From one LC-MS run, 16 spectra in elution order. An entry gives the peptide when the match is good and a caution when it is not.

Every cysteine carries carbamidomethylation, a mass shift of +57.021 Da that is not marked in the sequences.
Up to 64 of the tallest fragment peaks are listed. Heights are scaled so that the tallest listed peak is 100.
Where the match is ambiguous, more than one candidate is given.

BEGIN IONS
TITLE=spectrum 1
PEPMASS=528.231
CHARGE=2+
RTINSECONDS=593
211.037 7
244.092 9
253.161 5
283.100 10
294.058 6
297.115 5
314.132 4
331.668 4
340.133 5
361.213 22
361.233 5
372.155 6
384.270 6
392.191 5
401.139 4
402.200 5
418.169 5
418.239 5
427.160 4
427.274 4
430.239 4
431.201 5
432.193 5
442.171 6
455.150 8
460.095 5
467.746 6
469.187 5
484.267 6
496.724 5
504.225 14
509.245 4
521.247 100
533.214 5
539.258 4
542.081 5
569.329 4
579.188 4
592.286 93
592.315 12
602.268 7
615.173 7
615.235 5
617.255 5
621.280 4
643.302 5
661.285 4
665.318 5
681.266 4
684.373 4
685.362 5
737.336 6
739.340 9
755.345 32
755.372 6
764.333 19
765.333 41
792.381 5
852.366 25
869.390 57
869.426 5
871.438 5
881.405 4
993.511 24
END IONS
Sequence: GENYACSVR
Confidence: high
Other possibilities: n/a
PTMs: only the fixed ones; Elemental formula: C42H66N14O16S
Peak identities:
361.213 y3
521.247 y4
592.286 y5
755.345 y6
869.390 y7
504.225 y4-NH3
737.336 y6-H2O
852.366 y7-NH3
283.100 b3-H2O
244.092 int. EN

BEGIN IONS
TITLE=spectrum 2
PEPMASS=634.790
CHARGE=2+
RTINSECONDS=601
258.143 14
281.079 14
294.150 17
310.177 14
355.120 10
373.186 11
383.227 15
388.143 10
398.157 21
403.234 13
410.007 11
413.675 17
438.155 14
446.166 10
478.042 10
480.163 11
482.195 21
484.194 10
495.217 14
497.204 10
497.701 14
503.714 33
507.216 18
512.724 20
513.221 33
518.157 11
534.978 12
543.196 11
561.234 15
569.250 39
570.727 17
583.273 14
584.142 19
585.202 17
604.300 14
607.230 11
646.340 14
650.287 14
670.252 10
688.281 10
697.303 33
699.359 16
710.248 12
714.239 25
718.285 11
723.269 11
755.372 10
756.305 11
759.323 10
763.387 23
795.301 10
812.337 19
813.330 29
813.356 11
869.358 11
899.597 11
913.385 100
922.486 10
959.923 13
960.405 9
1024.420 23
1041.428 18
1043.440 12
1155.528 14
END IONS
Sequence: NIQTDQSGDYK
Confidence: fairly high
Other possibilities: n/a
PTMs: none; Elemental formula: C52H81N15O22
Peak identities:
310.177 y2
569.250 y5
697.303 y6
812.337 y7
913.385 y8
1041.428 y9
795.301 y7-NH3
398.157 y7-NH3^2+
1024.420 y9-NH3
512.724 y9-NH3^2+
388.143 int. DQSG

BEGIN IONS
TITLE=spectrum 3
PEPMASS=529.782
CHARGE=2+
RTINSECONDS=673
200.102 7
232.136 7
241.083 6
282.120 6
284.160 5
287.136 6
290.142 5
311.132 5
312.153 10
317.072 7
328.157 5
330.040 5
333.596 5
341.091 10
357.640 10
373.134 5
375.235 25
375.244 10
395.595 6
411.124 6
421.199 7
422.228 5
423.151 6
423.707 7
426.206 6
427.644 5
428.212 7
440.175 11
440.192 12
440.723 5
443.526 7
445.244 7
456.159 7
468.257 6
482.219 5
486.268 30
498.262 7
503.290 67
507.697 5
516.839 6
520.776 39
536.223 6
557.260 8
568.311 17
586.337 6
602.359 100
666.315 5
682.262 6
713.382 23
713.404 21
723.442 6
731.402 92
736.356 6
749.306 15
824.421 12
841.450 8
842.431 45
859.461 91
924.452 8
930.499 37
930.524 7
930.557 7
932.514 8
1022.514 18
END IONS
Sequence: QAQEVQSLR
Confidence: high
Other possibilities: n/a
PTMs: none; Elemental formula: C43H75N15O16
Peak identities:
375.235 y3
503.290 y4
602.359 y5
731.402 y6
859.461 y7
930.499 y8
200.102 b2
328.157 b3
486.268 y4-NH3
841.450 y7-H2O
842.431 y7-NH3
311.132 b3-NH3
440.175 b4-NH3
666.315 b6-H2O
520.776 parent-H2O^2+
428.212 int. AQEV

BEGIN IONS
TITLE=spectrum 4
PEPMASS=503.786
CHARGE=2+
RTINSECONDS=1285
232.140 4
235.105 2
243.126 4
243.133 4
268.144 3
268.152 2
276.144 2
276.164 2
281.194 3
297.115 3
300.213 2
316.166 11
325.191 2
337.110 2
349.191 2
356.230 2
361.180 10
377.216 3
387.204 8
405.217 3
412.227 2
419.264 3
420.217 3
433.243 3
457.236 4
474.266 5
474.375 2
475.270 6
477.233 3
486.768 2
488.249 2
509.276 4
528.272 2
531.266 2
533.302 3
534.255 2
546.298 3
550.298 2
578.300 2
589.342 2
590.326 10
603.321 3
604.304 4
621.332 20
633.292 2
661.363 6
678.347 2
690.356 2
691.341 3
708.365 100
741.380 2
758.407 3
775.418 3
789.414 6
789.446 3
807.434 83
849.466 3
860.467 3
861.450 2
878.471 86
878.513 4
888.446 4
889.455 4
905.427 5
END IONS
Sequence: KAVSFLEGR
Confidence: high
Other possibilities: n/a
PTMs: none; Elemental formula: C45H75N13O13
Peak identities:
232.140 y2
361.180 y3
474.266 y4
621.332 y5
708.365 y6
807.434 y7
878.471 y8
533.302 b5
457.236 y4-NH3
603.321 y5-H2O
604.304 y5-NH3
690.356 y6-H2O
691.341 y6-NH3
860.467 y8-H2O
861.450 y8-NH3
281.194 b3-H2O
758.407 b7-NH3
235.105 int. SF
243.133 int. LE
477.233 int. SFLE

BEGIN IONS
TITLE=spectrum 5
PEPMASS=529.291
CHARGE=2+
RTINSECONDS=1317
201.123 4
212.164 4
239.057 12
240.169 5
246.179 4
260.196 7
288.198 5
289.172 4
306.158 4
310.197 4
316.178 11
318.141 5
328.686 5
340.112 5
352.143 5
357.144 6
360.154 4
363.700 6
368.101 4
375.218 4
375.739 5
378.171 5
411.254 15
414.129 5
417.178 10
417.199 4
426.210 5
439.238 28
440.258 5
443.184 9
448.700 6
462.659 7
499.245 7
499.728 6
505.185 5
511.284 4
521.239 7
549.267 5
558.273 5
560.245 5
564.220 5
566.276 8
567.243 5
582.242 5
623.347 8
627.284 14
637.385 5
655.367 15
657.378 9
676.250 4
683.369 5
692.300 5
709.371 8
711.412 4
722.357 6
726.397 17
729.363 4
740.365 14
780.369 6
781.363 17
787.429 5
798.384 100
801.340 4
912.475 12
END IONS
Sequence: RPGQPFDLK
Confidence: very low
Other possibilities: n/a
Peak identities:
260.196 y2
375.218 y3
439.238 b4
798.384 b7
780.369 b7-H2O
781.363 b7-NH3
360.154 int. PFD

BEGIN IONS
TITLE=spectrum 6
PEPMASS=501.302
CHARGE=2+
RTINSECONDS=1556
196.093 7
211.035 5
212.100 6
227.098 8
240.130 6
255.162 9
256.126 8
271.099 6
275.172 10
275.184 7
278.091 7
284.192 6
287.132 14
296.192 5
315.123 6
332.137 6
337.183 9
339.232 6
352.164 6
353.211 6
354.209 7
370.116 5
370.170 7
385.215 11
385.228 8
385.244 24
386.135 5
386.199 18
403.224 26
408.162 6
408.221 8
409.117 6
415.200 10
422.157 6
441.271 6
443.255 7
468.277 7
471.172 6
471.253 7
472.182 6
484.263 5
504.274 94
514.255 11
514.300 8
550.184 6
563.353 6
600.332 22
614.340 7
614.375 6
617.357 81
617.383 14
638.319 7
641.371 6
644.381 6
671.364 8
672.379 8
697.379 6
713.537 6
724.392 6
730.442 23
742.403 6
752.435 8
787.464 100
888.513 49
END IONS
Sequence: ITGIITQGAK
Confidence: fairly high
Other possibilities: LTGIITQGAK, very low
PTMs: none; Elemental formula: C44H80N12O14
Peak identities for the leading candidate:
275.172 y3
403.224 y4
504.274 y5
617.357 y6
730.442 y7
787.464 y8
888.513 y9
385.244 b4
385.215 y4-H2O
386.199 y4-NH3
600.332 y6-NH3
385.228 y8-H2O^2+
287.132 int. TQG

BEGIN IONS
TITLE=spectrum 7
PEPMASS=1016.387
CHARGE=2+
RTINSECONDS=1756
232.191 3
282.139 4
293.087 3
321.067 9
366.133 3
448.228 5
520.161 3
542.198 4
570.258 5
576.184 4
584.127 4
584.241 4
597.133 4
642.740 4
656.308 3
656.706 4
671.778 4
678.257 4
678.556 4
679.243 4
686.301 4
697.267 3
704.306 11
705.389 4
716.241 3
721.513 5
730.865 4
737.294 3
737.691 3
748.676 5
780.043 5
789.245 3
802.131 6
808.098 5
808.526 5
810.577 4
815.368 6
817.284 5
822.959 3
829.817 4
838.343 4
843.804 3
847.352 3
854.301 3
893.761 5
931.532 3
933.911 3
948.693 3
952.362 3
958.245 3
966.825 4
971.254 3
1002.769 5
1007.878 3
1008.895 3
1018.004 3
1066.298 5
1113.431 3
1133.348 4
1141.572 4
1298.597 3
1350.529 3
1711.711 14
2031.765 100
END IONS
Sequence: CCPTTGGFACSEPCSQGR
Confidence: low
Other possibilities: n/a
Peak identities:
704.306 y6
1711.711 y16
321.067 b2
952.362 b9
686.301 y6-H2O
847.352 y16-H2O^2+
716.241 b7-H2O
1007.878 parent-NH3^2+
2031.765 parent

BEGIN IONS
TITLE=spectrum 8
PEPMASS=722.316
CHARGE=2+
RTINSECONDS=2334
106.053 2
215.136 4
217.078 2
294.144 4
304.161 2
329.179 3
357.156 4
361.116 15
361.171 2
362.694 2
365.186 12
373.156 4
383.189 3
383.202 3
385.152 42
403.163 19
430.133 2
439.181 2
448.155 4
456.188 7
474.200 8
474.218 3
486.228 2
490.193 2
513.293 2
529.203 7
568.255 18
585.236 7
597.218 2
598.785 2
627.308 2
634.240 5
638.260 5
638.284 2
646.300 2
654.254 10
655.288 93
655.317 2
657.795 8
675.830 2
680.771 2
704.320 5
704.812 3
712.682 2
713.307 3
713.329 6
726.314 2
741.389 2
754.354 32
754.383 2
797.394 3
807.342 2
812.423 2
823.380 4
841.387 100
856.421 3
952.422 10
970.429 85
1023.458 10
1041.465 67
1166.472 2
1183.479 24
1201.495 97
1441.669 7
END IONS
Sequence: no confident match

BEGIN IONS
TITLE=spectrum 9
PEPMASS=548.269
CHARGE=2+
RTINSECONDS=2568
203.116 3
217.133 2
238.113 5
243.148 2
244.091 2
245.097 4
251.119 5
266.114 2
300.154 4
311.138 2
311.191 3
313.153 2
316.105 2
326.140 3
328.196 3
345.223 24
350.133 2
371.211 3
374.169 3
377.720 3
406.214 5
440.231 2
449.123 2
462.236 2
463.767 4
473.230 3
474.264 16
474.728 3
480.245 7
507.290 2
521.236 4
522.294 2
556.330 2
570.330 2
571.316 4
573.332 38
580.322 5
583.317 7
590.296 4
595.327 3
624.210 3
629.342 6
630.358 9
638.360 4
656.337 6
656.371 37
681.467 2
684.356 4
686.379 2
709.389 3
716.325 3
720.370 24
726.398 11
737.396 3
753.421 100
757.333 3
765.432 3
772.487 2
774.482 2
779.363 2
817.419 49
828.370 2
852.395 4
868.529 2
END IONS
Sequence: FMPM[+15.9949]VEAVR
Confidence: high
Other possibilities: n/a
PTMs: oxidation on M4; Elemental formula: C48H78N12O13S2
Peak identities:
345.223 y3
474.264 y4
573.332 y5
720.370 y6
817.419 y7
328.196 y3-NH3
656.371 y6-CH4SO
753.421 y7-CH4SO
251.119 a2
300.154 int. VEA

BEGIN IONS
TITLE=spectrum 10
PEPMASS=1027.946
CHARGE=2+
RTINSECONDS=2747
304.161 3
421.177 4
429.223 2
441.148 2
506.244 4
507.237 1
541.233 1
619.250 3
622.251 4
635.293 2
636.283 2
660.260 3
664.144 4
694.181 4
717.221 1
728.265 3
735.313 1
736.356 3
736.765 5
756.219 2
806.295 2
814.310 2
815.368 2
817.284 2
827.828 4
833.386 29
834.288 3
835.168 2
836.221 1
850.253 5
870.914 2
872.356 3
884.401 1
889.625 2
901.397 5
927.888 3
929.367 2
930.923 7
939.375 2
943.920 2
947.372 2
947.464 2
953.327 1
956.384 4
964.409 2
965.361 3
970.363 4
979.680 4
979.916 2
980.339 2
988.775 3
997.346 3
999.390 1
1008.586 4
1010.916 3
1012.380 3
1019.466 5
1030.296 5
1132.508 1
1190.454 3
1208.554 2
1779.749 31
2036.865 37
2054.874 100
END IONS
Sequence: QFPEDGSSCTLPTEETEK
Confidence: low
Other possibilities: n/a
Peak identities:
506.244 y4
635.293 y5
833.386 y7
1779.749 b16
815.368 y7-H2O
2054.874 parent

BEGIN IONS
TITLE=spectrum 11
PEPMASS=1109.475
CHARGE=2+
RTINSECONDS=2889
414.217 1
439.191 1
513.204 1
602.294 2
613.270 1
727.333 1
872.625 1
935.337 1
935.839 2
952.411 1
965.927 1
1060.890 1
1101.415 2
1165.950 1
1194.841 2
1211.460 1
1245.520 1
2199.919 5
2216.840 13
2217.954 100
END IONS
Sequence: WQVSEPAECSAVCGPGEAQR
Confidence: low
Other possibilities: n/a
Peak identities:
952.411 y18^2+
414.217 b3
727.333 b6
1245.520 b11
613.270 b5-NH3
2217.954 parent

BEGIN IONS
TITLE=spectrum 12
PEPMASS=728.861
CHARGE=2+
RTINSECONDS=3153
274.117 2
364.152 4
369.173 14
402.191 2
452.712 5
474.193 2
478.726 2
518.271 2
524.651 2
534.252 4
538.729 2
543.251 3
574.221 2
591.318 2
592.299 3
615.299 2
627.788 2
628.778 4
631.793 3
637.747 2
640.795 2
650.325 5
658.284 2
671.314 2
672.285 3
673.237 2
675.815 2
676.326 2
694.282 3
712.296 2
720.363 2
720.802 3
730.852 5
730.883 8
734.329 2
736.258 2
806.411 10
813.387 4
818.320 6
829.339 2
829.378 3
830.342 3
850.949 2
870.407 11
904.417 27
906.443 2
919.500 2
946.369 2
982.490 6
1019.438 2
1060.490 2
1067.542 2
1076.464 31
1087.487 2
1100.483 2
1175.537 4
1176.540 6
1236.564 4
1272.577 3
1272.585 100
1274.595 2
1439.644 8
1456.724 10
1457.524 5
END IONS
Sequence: AIPVGDPLCEETR
Confidence: fairly high
Other possibilities: n/a
PTMs: only the fixed ones; Elemental formula: C61H101N17O22S
Peak identities:
534.252 y4
694.282 y5
904.417 y7
452.712 y7^2+
1019.438 y8
1076.464 y9
538.729 y9^2+
1175.537 y10
1272.585 y11
627.788 y11-H2O^2+
369.173 int. PVGD
1176.540 y10 13C

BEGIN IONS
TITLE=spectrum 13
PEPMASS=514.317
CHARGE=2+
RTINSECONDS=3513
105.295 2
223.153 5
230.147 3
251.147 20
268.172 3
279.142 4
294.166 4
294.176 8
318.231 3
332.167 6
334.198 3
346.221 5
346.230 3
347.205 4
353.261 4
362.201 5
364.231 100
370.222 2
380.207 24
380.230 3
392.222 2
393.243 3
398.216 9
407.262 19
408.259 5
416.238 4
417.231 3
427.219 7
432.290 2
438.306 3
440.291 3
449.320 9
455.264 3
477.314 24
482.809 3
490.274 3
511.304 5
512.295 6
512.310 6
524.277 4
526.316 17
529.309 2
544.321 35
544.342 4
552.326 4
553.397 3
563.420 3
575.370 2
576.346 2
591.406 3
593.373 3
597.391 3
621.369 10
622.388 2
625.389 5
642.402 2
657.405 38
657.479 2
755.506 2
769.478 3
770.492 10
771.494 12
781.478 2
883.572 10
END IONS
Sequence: GSLIIHLFK
Confidence: fairly high
Other possibilities: n/a
PTMs: none; Elemental formula: C50H82N12O11
Peak identities:
294.176 y2
407.262 y3
544.321 y4
657.405 y5
770.492 y6
883.572 y7
621.369 b6
230.147 a3
593.373 a6
364.231 int. IIH
398.216 int. HLF
477.314 int. LIIH
511.304 int. IHLF

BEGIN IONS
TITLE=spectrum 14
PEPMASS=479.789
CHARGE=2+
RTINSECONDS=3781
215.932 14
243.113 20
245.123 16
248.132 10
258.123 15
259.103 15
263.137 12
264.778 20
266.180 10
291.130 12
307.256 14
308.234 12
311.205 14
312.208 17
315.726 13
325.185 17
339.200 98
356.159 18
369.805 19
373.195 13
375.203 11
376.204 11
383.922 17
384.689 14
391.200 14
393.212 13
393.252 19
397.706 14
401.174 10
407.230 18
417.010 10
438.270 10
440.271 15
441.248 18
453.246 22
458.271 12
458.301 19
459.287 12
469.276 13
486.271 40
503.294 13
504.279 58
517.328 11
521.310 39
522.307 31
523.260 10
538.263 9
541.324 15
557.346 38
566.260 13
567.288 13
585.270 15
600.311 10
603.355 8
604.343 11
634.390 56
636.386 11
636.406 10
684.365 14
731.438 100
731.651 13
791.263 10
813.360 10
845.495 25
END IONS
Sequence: LNPLQFVK
Confidence: fairly high
Other possibilities: n/a
PTMs: none; Elemental formula: C46H75N11O11
Peak identities:
393.252 y3
521.310 y4
634.390 y5
731.438 y6
845.495 y7
325.185 b3
438.270 b4
503.294 y4-H2O
504.279 y4-NH3
339.200 int. PLQ
375.203 int. QFV
453.246 int. NPLQ
486.271 int. PLQF

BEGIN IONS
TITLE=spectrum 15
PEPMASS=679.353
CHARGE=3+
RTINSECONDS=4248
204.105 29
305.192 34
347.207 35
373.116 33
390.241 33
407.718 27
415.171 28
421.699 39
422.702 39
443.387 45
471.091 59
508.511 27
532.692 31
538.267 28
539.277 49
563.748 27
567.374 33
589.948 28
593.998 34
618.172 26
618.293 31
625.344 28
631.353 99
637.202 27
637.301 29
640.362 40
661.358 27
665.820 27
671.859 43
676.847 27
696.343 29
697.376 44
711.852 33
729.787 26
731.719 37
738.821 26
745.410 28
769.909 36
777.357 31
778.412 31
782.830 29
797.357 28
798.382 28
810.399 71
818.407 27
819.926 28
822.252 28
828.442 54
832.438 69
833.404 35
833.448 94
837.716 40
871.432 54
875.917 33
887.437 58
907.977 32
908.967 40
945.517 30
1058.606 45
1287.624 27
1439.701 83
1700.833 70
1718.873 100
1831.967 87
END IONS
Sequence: GFIVYNHM[+15.9949]LISDQILEK
Confidence: fairly high
Other possibilities: n/a
PTMs: oxidation on M8; Elemental formula: C93H146N22O27S
Peak identities:
745.410 y6
832.438 y7
945.517 y8
1058.606 y9
671.859 y11^2+
810.399 y13^2+
1718.873 y14
1831.967 y15
407.718 y7-H2O^2+
1439.701 y12-NH3
778.412 y13-CH4SO^2+
907.977 y15-NH3^2+
415.171 int. YNH

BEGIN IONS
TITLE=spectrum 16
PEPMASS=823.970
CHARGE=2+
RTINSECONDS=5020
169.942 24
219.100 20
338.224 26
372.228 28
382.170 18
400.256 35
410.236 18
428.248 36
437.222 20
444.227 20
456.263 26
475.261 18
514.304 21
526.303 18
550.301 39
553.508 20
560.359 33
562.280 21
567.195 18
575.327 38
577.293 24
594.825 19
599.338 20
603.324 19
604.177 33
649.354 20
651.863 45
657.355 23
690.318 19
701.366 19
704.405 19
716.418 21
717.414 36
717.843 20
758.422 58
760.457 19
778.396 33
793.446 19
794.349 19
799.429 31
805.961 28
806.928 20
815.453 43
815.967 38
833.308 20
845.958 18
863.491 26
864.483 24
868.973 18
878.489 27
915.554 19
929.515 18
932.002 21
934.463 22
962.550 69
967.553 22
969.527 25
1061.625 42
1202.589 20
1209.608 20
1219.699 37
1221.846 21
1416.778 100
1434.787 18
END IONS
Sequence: IVNTGTVVFLDIVEK
Confidence: fairly high
Other possibilities: n/a
PTMs: none; Elemental formula: C76H127N17O23
Peak identities:
603.324 y5
716.418 y6
863.491 y7
962.550 y8
1061.625 y9
1219.699 y11
1434.787 y13
428.248 b4
651.863 y12-H2O^2+
1416.778 y13-H2O
758.422 y14-H2O^2+
410.236 b4-H2O
400.256 a4
815.453 parent-NH3^2+

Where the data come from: Proteins were subjected to digestion with trypsin. Measurements were performed with timsTOF Pro as the instrument.